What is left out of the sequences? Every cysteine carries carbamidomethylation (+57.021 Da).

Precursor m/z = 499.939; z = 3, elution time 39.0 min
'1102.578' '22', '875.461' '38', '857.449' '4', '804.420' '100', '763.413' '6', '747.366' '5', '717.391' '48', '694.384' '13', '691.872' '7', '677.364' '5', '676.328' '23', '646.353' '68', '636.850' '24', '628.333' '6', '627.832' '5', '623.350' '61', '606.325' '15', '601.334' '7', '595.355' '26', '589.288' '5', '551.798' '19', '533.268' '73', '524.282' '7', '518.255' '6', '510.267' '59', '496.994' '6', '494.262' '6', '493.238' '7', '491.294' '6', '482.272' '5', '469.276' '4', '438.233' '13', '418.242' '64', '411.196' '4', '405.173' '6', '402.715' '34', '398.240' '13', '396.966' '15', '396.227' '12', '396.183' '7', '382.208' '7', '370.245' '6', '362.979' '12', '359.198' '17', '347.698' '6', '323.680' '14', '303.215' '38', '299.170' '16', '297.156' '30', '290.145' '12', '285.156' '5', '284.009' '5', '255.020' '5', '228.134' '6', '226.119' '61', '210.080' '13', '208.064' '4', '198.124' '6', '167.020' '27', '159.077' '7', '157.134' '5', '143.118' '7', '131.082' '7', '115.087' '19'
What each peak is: y2 +RK (303.215); y3 +N(deam) (418.242); y4 +D (533.268); y5 +L (646.353); y5 2+ (323.680); y6 +A (717.391); y6 2+ (359.198); y7 +S (804.420); y7 2+ (402.715); y8 +A (875.461); y8 2+ (438.233); y11 +GGL (1102.578); y11 2+ (551.798); y12 2+ +V (601.334); y13 2+ +A (636.850); b2 +PQ (226.119); b3 +A (297.156); b4 +V (396.227); b6 +GG (510.267); b7 +L (623.350); b8 +A (694.384); y8-H2O (857.449); y14-H2O 2+ (691.872); b6-NH3 (493.238); b7-NH3 (606.325); b8-NH3 (677.364); b9-H2O (763.413); a2 (198.124); a6 (482.272); a7 (595.355); parent-NH3 3+ (494.262); internal AS-CO (131.082); internal AS (159.077); internal AVG (228.134); internal AVGG (285.156); internal QAV (299.170)
Rank 1: PQAVGGLASALDN(deam)RK, near certain, 99%
PTMs: deamidation on N13; Calculated mass: 1496.7947 Da; Matched intensity: 79%; Protein: TOM1-like protein 2 (TOM1L2, Q6ZVM7); Position in protein: 407-421; Species: Homo sapiens; Precursor neutral mass: 1496.795 Da; Residues the ladder does not order: P1-Q2, R14-K15

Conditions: In terms of species, the sample is from Homo sapiens. MS/MS fragmentation: HCD.